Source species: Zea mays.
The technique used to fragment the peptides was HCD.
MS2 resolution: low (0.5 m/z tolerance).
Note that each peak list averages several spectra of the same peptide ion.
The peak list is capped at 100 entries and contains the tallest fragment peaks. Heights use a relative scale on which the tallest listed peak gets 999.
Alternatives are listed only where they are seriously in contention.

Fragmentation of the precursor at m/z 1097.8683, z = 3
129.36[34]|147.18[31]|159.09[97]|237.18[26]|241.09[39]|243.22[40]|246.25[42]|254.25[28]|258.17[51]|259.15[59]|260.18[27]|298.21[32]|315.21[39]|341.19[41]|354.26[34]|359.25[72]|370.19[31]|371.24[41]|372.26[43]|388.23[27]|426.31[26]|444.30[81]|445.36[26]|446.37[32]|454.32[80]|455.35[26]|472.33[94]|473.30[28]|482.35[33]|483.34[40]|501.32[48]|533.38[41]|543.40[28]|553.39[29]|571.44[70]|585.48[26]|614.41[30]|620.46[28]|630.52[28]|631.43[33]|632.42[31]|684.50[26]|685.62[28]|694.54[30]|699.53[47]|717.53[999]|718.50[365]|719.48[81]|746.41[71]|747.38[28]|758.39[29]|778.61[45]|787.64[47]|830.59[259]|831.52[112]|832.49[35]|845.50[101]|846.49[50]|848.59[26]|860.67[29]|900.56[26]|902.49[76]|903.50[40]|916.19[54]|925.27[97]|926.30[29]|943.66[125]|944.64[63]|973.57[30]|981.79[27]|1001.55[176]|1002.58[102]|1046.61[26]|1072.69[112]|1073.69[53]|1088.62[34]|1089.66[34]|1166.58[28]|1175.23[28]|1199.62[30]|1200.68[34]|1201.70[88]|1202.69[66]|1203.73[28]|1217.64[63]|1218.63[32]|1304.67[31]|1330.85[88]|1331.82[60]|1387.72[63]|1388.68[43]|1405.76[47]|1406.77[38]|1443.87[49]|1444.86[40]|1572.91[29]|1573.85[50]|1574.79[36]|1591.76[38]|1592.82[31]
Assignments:
| m/z | ion |
|---|---|
| 147.18 | y1+ |
| 159.09 | immonium W |
| 237.18 | a2+ |
| 246.25 | y2+ |
| 446.37 | y4+ |
| 472.33 | y9++ |
| 533.38 | y5+ |
| 620.46 | y6+ |
| 631.43 | b6+ |
| 699.53 | y7-H2O+ |
| 717.53 | y7+ |
| 718.50 | y7+ M+1 |
| 746.41 | b7+ |
| 747.38 | b7+ M+1 |
| 830.59 | y8+ |
| 831.52 | y8+ M+1 |
| 845.50 | b8+ |
| 846.49 | b8+ M+1 |
| 860.67 | b16++ |
| 902.49 | b9+ |
| 903.50 | b9+ M+1 |
| 925.27 | b17++ |
| 943.66 | y9+ |
| 944.64 | y9+ M+1 |
| 1001.55 | b10+ |
| 1002.58 | b10+ M+1 |
| 1072.69 | y10+ |
| 1073.69 | y10+ M+1 |
| 1088.62 | b11+ |
| 1175.23 | b21++ |
| 1199.62 | b12-H2O+ |
| 1201.70 | y11+ |
| 1202.69 | y11+ M+1 |
| 1217.64 | b12+ |
| 1218.63 | b12+ M+1 |
| 1304.67 | b13+ |
| 1330.85 | y12+ |
| 1331.82 | y12+ M+1 |
| 1387.72 | b14-H2O+ |
| 1388.68 | b14-H2O+ M+1 |
| 1405.76 | b14+ |
| 1406.77 | b14+ M+1 |
| 1443.87 | y13+ |
| 1444.86 | y13+ M+1 |
| 1572.91 | y14+ |
| 1591.76 | b15+ |
| 1592.82 | b15+ M+1 |
Putative IDs:
1. TYASHADVGVSESTWQELEEELIPSSSIVK [firm]
Intensity explained: 68% | Bond coverage: 23 of 29